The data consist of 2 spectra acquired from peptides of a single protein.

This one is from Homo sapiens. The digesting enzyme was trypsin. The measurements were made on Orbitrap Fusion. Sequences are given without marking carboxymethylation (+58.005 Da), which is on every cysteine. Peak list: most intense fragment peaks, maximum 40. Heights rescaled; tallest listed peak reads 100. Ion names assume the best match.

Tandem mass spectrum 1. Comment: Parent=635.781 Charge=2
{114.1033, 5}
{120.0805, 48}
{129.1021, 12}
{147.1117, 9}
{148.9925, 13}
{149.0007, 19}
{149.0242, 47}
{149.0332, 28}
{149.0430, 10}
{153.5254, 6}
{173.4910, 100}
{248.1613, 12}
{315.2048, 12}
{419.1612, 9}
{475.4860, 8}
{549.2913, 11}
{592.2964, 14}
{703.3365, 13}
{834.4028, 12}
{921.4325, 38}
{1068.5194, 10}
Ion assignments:
- 147.1117: y1
- 248.1613: y2
- 592.2964: y5
- 834.4028: y7
- 921.4325: y8
- 129.1021: y1-H2O
- 419.1612: b4-H2O
- 120.0805: imm. F
Top hit: DSFSNQNTETK [high, 99%]

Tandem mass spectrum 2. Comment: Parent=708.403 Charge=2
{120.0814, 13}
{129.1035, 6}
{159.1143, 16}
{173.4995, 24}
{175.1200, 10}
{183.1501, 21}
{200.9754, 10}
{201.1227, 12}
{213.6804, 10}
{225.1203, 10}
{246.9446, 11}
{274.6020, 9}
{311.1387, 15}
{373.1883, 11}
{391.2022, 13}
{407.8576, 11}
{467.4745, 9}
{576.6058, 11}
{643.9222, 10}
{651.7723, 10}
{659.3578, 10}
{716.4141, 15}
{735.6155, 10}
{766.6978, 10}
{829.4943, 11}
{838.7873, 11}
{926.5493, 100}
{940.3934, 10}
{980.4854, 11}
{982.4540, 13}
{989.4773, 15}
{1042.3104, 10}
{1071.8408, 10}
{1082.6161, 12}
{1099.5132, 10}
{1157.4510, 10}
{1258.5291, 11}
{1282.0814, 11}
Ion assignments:
- 175.1200: y1
- 716.4141: y6
- 829.4943: y7
- 926.5493: y8
- 391.2022: b4
- 373.1883: b4-H2O
- 159.1143: a2
- 120.0814: imm. F
Top hit: SVFGVPLTVNVQR [high, 99%]

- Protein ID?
  Rho GTPase-activating protein 7 (DLC1, Q96QB1).